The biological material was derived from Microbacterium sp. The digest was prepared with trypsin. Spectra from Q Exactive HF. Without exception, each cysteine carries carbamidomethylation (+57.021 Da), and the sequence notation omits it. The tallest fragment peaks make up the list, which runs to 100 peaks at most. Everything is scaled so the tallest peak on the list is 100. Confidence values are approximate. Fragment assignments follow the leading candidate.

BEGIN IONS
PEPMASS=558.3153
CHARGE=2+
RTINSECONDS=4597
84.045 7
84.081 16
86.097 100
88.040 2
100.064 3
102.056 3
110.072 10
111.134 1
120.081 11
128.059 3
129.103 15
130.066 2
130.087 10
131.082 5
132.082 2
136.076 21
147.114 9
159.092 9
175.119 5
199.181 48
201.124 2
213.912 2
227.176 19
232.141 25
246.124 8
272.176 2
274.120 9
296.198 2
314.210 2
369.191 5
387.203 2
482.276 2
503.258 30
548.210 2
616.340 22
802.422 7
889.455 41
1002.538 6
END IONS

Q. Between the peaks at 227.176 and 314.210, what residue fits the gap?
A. Between the peaks lies a gap of 87.034, matching serine (S), for which the residue mass is 87.032.

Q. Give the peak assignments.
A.
y1	175.119
y2	232.141
y5	503.258
y6	616.340
y7	802.422
y8	889.455
y9	1002.538
b2	227.176
b3	314.210
b3-H2O	296.198
b4-H2O	482.276
a2	199.181
internal LS	201.124
internal SW-CO	246.124
internal SW	274.120
internal LSW-H2O	369.191
internal LSW	387.203
L/I immonium	86.097
D immonium	88.040
W immonium	159.092

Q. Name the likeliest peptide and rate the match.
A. ILSWLGVDGR
Confidence in the match: confident

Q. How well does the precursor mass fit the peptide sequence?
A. Calc. m/z 558.3140, error +2.3 ppm.

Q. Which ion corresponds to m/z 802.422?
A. Ion: y7. m/z: 802.422. Corresponds to the last 7 residues (WLGVDGR), charge 1+.

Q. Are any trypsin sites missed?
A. Zero missed sites.

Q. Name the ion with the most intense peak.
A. mz=86.097; ion=L/I immonium; description=the immonium ion of leucine or isoleucine